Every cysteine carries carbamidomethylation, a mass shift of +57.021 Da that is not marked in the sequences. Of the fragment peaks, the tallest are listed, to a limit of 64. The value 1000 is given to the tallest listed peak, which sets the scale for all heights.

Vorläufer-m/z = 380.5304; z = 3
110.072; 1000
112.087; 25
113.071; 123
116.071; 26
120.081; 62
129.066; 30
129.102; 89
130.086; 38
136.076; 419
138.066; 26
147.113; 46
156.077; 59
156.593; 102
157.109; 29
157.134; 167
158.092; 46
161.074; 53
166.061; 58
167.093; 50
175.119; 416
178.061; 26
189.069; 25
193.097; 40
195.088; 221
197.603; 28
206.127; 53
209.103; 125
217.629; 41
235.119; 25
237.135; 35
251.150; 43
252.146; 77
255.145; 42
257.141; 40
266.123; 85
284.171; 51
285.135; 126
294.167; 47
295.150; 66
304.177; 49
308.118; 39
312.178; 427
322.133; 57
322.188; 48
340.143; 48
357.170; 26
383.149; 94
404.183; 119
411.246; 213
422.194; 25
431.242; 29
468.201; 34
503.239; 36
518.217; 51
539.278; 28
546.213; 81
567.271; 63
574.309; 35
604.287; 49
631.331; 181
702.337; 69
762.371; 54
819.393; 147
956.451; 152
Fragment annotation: y1 +K 147.113; y2 +H 284.171; y3 +F 431.242; b2 +HA 209.103; b3 +M 340.143; b4 +Q 468.201; y1-H2O 129.102; y1-NH3 130.086; b3-H2O 322.133; H immonium 110.072; F immonium 120.081
Best match: HAMQQIFHK
Match probability: 0.99
Next best: none
PTMs: none; Formula: C51H78N16O12S; Calculated mass: 1138.5706 Da; Precursor error: -1.1 ppm; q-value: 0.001; Measured neutral mass: 1138.569 Da

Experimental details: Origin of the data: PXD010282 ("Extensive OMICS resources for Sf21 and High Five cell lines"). The study's record names Spodoptera frugiperda and Trichoplusia ni. The sample: strain: Sf21; material: cells; extract: tryptic peptides, high pH reversed-phase prefractionated; method: MaxQuant Andromeda peak list, HCD FTMS. Protease used: trypsin. Fragment peaks have been charge-reduced to 1+ wherever their charge could be determined.